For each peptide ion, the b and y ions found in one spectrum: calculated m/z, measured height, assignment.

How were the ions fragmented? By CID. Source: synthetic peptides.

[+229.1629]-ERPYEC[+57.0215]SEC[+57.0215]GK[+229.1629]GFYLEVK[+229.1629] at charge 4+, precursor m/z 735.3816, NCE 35
927.9476 1000 "b11²⁺"
717.4708 370 "y4"
822.0608 370 "b16³⁺"
686.9974 290 "b13³⁺"
720.8079 290 "b9²⁺"
779.0466 270 "b15³⁺"
376.2757 190 "y1"
475.3441 190 "y2"
855.0836 180 "b17³⁺"
604.3867 170 "y3"
637.9746 170 "b12³⁺"
741.3519 170 "b14³⁺"
829.9706 140 "y10²⁺"
640.7926 130 "b8²⁺"
860.7712 110 "y17³⁺"
880.5341 110 "y5"
938.0079 110 "y12²⁺"
904.4726 100 "b5"
721.4446 90 "y8²⁺"
749.9553 80 "y9²⁺"
452.7399 70 "b5²⁺"
618.9675 70 "b11³⁺"
1232.5875 70 "b16²⁺"
894.4919 60 "y11²⁺"
1018.0233 60 "y13²⁺"
1029.9926 60 "b13²⁺"
1111.5242 60 "b14²⁺"
532.7552 50 "b6²⁺"
1212.6027 50 "y16²⁺"
625.6744 40 "y12³⁺"
1027.6025 40 "y6"
1084.6240 40 "y7"
576.2713 30 "b7²⁺"
775.4300 30 "b4"
776.3866 30 "y15³⁺"
808.7375 30 "y16³⁺"
1282.1217 30 "b17²⁺"
359.2128 20 "b1"
515.3139 20 "b2"
553.6495 20 "y10³⁺"
596.6637 20 "y11³⁺"
612.3667 20 "b3"
749.3186 20 "b10²⁺"
956.4583 20 "b12²⁺"
1168.0662 20 "b15²⁺"
542.8157 10 "y7²⁺"
1082.5446 10 "y14²⁺"
1280.5779 10 "b8"

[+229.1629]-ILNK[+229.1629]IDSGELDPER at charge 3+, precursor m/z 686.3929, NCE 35
828.9822 1000 "b11²⁺"
401.2143 240 "y3"
578.3787 230 "b6²⁺"
714.9268 50 "b9²⁺"
902.4214 50 "y8"
942.0300 40 "b13²⁺"
464.3232 20 "b4²⁺"
520.8652 20 "b5²⁺"
771.4688 20 "b10²⁺"
857.9623 20 "y13²⁺"
343.2543 10 "b1"
621.8947 10 "b7²⁺"
629.3253 10 "y5"

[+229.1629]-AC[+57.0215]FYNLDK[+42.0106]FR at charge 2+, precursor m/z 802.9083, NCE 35
1113.5237 1000 "b7"
492.2929 940 "y3"
1304.6093 320 "y9"
997.5101 310 "y7"
885.4127 250 "b5"
1144.5786 200 "y8"
998.4967 180 "b6"
607.3198 170 "y4"
771.3697 160 "b4"
1283.6292 160 "b8"
834.4468 150 "y6"
608.3064 120 "b3"
1430.6976 120 "b9"
461.2380 100 "b2"
301.2073 80 "b1"
720.4039 70 "y5"
322.1874 20 "y2"
499.2587 20 "y7²⁺"
715.8524 20 "b9²⁺"
642.3182 10 "b8²⁺"

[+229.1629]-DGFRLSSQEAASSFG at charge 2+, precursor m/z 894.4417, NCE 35
783.3915 1000 "b13²⁺"
660.8409 964 "b10²⁺"
696.3595 821 "b11²⁺"
739.8755 798 "b12²⁺"
856.9257 714 "b14²⁺"
625.3223 679 "b9²⁺"
1443.6863 512 "y14"
345.1971 428 "b1"
1249.6375 214 "b9"
1391.7117 190 "b11"
705.3881 179 "b4"
560.8011 167 "b8²⁺"
1320.6746 155 "b10"
722.3468 143 "y14²⁺"
818.4722 131 "b5"
1120.5948 131 "b8"
905.5042 95 "b6"
1478.7437 71 "b12"
549.2870 60 "b3"
796.3472 48 "y8"
992.5363 48 "b7"
1239.5964 48 "y12"
402.2186 36 "b2"
539.2460 36 "y6"
668.2886 36 "y7"
693.8361 36 "y13²⁺"
1565.7758 36 "b13"
397.1718 24 "y4"
496.7718 24 "b7²⁺"
620.3018 24 "y12²⁺"
970.4113 24 "y10"
1386.6648 24 "y13"
310.1397 12 "y3"
468.2089 12 "y5"

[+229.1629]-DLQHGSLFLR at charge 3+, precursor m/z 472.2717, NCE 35
586.3398 1000 "b3"
692.4090 840 "y6"
415.2376 690 "y7²⁺"
362.2030 540 "b4²⁺"
564.3060 450 "b8²⁺"
390.7137 370 "b5²⁺"
635.3875 320 "y5"
345.1971 250 "b1"
434.2297 250 "b6²⁺"
620.8480 250 "b9²⁺"
535.8089 180 "y9²⁺"
548.3555 160 "y4"
175.1190 140 "y1"
458.2812 140 "b2"
435.2714 130 "y3"
829.4679 100 "y7"
490.7718 60 "b7²⁺"
288.2030 30 "y2"
723.3987 10 "b4"

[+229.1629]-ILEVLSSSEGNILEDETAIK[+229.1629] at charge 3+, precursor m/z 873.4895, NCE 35
376.2757 1000 "y1"
489.3598 897 "y2"
797.5334 333 "b5"
560.3969 282 "y3"
661.4446 205 "y4"
1147.6407 205 "y8"
684.4493 179 "b4"
905.5141 179 "y6"
1034.5568 179 "y7"
1058.6295 154 "b8"
971.5975 128 "b7"
585.3809 103 "b3"
790.4872 103 "y5"
824.4355 103 "y13²⁺"
884.5654 103 "b6"
1471.8206 103 "b12"
343.2543 77 "b1"
456.3383 77 "b2"
780.9196 77 "y12²⁺"
1187.6721 77 "b9"
574.3240 51 "y8²⁺"
687.8875 51 "y10²⁺"
1017.5438 51 "y17²⁺"
1138.6072 51 "y19²⁺"
1244.6936 51 "b10"
1358.7365 51 "b11"
1584.9047 51 "b13"
517.7820 26 "y7²⁺"
716.3983 26 "y11²⁺"
911.4676 26 "y15²⁺"
968.0096 26 "y16²⁺"